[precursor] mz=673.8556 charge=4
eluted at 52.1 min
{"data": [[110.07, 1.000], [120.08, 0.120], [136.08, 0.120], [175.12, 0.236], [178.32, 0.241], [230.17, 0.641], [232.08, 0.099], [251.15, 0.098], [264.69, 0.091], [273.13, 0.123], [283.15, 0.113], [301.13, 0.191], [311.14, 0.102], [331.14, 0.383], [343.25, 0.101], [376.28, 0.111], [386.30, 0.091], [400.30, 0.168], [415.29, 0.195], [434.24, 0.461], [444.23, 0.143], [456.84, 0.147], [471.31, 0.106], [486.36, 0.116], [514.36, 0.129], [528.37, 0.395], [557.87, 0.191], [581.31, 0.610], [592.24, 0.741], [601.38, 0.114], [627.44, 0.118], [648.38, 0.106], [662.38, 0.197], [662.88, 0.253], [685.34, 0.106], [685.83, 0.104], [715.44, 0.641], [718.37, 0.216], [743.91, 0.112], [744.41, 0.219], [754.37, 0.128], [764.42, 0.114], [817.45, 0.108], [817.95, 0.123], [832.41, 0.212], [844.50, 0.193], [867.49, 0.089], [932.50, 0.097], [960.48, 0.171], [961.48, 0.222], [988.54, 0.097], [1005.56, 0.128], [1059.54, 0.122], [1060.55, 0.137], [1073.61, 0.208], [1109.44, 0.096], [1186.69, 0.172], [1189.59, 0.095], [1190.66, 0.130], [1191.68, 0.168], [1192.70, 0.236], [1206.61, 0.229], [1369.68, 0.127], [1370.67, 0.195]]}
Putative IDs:
#1 IGK[+229.1629]VTSEELHYFVQNHFTSAR (prob. 0.99)
Modified residues: a TMT 6/10/11-plex tag on K3
Molecular formula: C119[13C]4H187N32[15N]O35
Monoisotopic mass: 2691.3972 Da
Error: -1.4 ppm
Share of listed intensity explained: 56%
Bonds covered: 13 of 20
Organism: Homo sapiens
Order not shown by the fragments: I1-K3, T5-E8, T18-A20
Fragment matches:
- 175.12: y1 +R
- 434.24: y4 +TSA
- 581.31: y5 +F
- 718.37: y6 +H
- 832.41: y7 +N
- 960.48: y8 +Q
- 1059.54: y9 +V
- 1206.61: y10 +F
- 1369.68: y11 +Y
- 685.34: y11^2
- 528.37: b3 +IGK[+229.1629]
- 264.69: b3^2
- 627.44: b4 +V
- 1073.61: b8
- 1186.69: b9 +L
- 662.38: b10^2 +H
- 743.91: b11^2 +Y
- 817.45: b12^2 +F
- 1189.59: y10-17
- 251.15: internal LH
- 273.13: internal HY-28
- 283.15: internal YF-28
- 301.13: internal HY
- 311.14: internal YF
- 415.29: internal GK[+229.1629]
- 514.36: internal GK[+229.1629]V
- 110.07: imm(H)
- 120.08: imm(F)
- 136.08: imm(Y)
- 230.17: cleaved tag
- 662.88: b10^2 13C
- 817.95: b12^2 13C
- 1060.55: y9 13C

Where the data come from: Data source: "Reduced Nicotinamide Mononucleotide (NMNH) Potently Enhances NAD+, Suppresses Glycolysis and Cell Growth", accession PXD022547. organism=Homo sapiens. Digested with trypsin. The spectra come from Orbitrap Fusion Lumos, and fragmentation was by HCD.